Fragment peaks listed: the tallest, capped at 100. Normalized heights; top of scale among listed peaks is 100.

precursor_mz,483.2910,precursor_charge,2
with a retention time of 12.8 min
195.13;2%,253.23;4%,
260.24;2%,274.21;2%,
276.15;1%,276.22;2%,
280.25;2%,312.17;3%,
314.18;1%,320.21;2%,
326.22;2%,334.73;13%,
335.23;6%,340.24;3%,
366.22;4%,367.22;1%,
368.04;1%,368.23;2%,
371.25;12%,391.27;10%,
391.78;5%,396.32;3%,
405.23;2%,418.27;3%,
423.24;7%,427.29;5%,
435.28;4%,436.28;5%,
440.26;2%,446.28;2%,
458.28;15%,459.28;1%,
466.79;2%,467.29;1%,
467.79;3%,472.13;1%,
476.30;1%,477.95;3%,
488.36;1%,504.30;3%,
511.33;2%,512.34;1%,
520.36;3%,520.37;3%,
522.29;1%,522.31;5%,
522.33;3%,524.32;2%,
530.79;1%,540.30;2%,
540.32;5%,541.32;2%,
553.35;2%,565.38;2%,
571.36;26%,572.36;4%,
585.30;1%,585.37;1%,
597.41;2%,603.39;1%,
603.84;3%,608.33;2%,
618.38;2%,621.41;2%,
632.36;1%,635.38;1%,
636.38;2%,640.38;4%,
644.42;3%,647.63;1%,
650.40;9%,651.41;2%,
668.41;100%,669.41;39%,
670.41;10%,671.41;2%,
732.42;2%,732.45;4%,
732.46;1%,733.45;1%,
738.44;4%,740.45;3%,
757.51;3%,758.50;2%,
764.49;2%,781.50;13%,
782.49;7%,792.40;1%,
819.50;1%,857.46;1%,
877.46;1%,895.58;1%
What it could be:
  ALLPLSHSK: 99%
Mods: none
Elemental formula: C44H76N12O12
From protein: Protein DOP1 (DOP1, Q03921)
Position in protein: 541-549
Protein's organism: Saccharomyces cerevisiae
Neutral mass: 964.567 Da
Stretches of unproven order: A1-L2, S8-K9
Fragment annotation: 334.73 (y6^2+); 371.25 (y3); 391.27 (y7^2+); 458.28 (y4); 459.28 (y4 M+1); 571.36 (y5); 572.36 (y5 M+1); 650.40 (y6-18); 668.41 (y6); 669.41 (y6 M+1); 732.45 (b7); 781.50 (y7); 782.49 (y7 M+1)

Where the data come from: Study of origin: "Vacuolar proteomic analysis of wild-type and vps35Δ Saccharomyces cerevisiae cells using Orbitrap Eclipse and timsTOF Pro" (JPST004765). Sample from Saccharomyces cerevisiae. The sample: strain: BY4741; material: isolated vacuoles; genotype: vps35 deletion; time: stationary phase. The sample was digested using trypsin. Fragment masses are of low resolution, good to about 0.5 m/z.